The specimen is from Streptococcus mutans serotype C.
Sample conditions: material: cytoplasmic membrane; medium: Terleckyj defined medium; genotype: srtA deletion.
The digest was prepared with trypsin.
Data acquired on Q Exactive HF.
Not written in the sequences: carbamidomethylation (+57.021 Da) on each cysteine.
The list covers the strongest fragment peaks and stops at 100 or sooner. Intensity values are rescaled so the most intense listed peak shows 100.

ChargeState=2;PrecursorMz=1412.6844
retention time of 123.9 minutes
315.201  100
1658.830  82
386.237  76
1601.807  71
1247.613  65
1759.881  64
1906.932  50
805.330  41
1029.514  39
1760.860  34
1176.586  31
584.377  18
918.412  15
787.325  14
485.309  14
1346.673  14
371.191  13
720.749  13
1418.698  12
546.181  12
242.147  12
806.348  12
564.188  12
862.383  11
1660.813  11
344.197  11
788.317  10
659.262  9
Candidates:
  AGLEGFDDIFTGPSAVAFSNEDVVAPAK	99%
Modified residues: none; Chemical formula: C127H190N30O43; Error: -2.1 ppm; Explained intensity: 83%; Bonds covered: 15 of 27; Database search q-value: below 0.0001; Protein's organism: Streptococcus mutans
Explained peaks: 315.20: y_3 | 386.24: y_4 | 485.31: y_5 | 584.38: y_6 | 1029.51: y_10 | 1176.59: y_11 | 1247.61: y_12 | 1346.67: y_13 | 1601.81: y_16 | 1658.83: y_17 | 1759.88: y_18 | 1906.93: y_19 | 242.15: b_3 | 371.19: b_4 | 805.33: b_8 | 918.41: b_9 | 787.33: b_8-H2O